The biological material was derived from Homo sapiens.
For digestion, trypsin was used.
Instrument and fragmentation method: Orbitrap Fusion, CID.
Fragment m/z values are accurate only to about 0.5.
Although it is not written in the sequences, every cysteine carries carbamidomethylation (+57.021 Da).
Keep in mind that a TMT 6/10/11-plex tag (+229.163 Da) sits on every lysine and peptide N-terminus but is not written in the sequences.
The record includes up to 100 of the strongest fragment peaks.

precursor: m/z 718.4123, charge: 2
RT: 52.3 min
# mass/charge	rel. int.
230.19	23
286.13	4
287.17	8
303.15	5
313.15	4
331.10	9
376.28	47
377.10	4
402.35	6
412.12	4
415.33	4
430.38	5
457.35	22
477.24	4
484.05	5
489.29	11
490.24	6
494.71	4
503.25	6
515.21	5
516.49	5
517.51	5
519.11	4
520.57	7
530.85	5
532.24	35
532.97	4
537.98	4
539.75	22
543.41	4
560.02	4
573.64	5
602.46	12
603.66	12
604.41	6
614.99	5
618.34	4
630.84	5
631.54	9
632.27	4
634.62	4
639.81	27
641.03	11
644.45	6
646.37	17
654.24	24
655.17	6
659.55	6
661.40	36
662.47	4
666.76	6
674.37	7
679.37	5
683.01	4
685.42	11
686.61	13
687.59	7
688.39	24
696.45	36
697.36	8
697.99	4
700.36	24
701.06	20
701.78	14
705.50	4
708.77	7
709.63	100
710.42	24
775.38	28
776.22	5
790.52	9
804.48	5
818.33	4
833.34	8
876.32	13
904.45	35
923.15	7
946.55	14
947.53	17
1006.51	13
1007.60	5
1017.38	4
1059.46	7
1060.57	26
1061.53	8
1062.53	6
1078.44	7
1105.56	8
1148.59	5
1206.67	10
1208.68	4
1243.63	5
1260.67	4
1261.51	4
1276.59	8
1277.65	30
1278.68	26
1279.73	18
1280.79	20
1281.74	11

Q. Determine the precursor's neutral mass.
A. Taking the proton mass 1.00728 off the m/z and then multiplying by 2 gives 1434.810 Da.

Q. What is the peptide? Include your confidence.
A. TVSEEERK, near certain, 99%

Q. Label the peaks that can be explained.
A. 303.15 -> a1, 331.10 -> b1, 376.28 -> y1, 377.10 -> y1+i, 402.35 -> a2, 430.38 -> b2, 489.29 -> a3, 532.24 -> y2, 618.34 -> a4, 644.45 -> y3-17, 646.37 -> b4, 661.40 -> y3, 662.47 -> y3+i, 709.63 -> parent-18^2, 775.38 -> b5, 776.22 -> b5+i, 790.52 -> y4, 904.45 -> b6, 1006.51 -> y6, 1007.60 -> y6+i, 1060.57 -> b7, 1061.53 -> b7+i, 1105.56 -> y7

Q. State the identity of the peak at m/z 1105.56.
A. Peak m/z 1105.56 -> y7: the last 7 residues (VSEEERK), charge 1+.

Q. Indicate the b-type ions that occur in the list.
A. b1, b2, b4, b5, b6 and b7.